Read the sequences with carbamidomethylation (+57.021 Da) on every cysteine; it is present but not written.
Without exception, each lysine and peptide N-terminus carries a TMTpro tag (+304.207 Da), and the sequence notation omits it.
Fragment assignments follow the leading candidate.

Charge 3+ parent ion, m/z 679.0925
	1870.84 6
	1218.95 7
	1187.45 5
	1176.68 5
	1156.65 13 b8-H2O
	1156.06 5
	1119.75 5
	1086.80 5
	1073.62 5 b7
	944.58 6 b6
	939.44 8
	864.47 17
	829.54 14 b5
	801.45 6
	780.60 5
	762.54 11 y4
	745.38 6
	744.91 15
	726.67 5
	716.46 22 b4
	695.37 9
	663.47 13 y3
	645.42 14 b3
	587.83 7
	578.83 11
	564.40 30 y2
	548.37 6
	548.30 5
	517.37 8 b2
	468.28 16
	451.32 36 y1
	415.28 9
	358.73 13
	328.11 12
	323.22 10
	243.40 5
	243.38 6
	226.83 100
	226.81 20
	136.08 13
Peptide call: LVQALDETVVVLK
Posterior probability: 99%
Other candidates: none
Modified residues: only the fixed ones
Molecular formula: C81[13C]14H165N17[15N]4O26
Calculated mass: 2034.2586 Da
Matched intensity: 34%
Backbone bonds with an ion: 10 of 12
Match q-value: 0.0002
From protein: ABC-type multidrug transport system substrate-binding protein (Bd1770, Q6MM72)
Neutral mass: 2034.256 Da

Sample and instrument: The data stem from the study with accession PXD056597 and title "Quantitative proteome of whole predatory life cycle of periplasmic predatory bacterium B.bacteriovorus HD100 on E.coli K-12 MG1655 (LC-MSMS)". The material is from Bdellovibrio bacteriovorus HD100. Digestion enzyme: trypsin. Run on Orbitrap Fusion Lumos.